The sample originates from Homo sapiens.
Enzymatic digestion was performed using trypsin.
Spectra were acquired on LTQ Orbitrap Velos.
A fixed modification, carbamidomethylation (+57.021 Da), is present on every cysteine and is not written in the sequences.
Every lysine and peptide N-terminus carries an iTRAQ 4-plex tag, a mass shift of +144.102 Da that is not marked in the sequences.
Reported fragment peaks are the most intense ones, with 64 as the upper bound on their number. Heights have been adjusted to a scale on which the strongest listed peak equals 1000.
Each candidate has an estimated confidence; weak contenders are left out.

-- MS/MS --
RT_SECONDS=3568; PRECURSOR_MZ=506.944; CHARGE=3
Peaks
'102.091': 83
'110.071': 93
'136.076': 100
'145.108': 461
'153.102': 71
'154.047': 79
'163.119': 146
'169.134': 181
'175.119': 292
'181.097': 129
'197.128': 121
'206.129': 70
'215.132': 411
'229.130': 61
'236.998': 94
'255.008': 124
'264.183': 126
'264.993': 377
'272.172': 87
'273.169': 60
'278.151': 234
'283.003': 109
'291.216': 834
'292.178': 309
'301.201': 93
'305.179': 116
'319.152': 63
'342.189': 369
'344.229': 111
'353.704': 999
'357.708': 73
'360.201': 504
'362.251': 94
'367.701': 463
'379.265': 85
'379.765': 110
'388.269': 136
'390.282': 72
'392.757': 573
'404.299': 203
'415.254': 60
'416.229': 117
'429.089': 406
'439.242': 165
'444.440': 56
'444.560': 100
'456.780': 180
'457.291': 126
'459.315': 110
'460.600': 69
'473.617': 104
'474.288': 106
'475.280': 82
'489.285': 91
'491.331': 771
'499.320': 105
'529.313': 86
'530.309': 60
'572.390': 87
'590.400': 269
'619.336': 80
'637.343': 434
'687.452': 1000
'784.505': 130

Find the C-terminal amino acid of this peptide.
It is lysine (K).

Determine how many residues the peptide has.
Peptide length = 12 residues.

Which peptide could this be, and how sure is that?
GASPPT[Phospho]PPVSIK, very likely, 85%; or GAS[Phospho]PPTPPVSIK, long shot, 15%
Too few site-determining ions to place the modification firmly.

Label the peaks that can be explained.
687.452 (y5+), 291.216 (y1+), 491.331 (y3+), 392.757 (y6++), 360.201 (b3+), 145.108 (intact tag), 637.343 (b6-H3PO4+), 342.189 (b3-H2O+), 590.400 (y4+), 404.299 (y2+), 169.134 (internal-PV-CO), 439.242 (b4-H2O+), 784.505 (y6+), 197.128 (internal-PV), 416.229 (y10+++), 344.229 (y5++), 474.288 (precursor-H3PO4+++), 572.390 (y4-H2O+), 273.169 (b2+)